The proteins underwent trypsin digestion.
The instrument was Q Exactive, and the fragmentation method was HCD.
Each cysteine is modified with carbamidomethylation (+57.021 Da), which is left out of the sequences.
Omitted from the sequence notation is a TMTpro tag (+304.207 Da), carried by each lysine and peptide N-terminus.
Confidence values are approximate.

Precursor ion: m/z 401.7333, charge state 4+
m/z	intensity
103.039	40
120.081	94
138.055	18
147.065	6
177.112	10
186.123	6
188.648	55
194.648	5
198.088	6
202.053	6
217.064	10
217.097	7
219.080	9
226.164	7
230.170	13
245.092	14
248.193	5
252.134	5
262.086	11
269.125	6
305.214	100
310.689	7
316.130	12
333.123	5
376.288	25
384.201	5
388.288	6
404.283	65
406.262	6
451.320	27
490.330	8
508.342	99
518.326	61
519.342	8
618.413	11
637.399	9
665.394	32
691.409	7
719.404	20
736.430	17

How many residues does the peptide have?
It contains 9 residues.

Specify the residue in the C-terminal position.
K, lysine.

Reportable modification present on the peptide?
Yes. Reportable: oxidation on M5.

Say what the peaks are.
y1 +K = 451.32 | y1(2+) = 226.16 | y2 +G = 508.34 | b1 +V = 404.28 | b2 +N = 518.33 | b3 +F = 665.39 | b4 +A = 736.43 | b4-NH3 = 719.40 | a1 = 376.29 | a2 = 490.33 | a3 = 637.40 | internal AM(ox) = 219.08 | internal M(ox)N = 262.09 | internal AM(ox)N = 333.12 | imm(F) = 120.08 | whole tag = 305.21

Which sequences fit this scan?
VNFAM(ox)NVGK
ID confidence: 0.99
Alternative assignments: -

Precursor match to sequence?
Calc. m/z 401.7335, error -0.5 ppm.

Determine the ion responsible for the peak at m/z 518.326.
That peak, m/z 518.326, is b2: the first 2 residues (VN), charge 1+.